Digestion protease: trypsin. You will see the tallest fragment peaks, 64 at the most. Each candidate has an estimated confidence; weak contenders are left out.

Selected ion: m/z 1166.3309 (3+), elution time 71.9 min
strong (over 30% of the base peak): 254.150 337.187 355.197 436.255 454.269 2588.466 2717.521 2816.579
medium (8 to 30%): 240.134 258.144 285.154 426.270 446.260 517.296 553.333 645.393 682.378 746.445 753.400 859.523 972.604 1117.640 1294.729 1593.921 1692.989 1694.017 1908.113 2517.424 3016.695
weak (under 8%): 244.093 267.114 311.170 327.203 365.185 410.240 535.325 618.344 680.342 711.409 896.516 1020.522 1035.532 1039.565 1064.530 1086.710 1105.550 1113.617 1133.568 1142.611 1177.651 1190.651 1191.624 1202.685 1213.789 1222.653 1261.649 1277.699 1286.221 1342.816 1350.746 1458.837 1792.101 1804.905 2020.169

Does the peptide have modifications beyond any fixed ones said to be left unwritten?
Nope.

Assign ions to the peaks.
446.260 (y(4)), 517.296 (y(5)), 645.393 (y(6)), 746.445 (y(7)), 859.523 (y(8)), 972.604 (y(9)), 1213.789 (y(11)), 1342.816 (y(12)), 1593.921 (y(14)), 1692.989 (y(15)), 1792.101 (y(16)), 2020.169 (y(18)), 2517.424 (y(23)), 2588.466 (y(24)), 1294.729 (y(24) 2+), 2717.521 (y(25)), 2816.579 (y(26)), 3016.695 (y(28)), 1142.611 (b(22) 2+), 258.144 (y(2)-H2O), 1286.221 (y(24)-NH3 2+), 1350.746 (y(25)-NH3 2+), 365.185 (b(4)-NH3), 254.150 (PGV internal), 285.154 (NGI internal), 327.203 (INV internal), 355.197 (PGVT internal), 553.333 (PGVTVV internal)

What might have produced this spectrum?
NIPGVTVVEANGINVLDVVNHEKLLITKAAVEK
Probability: 98%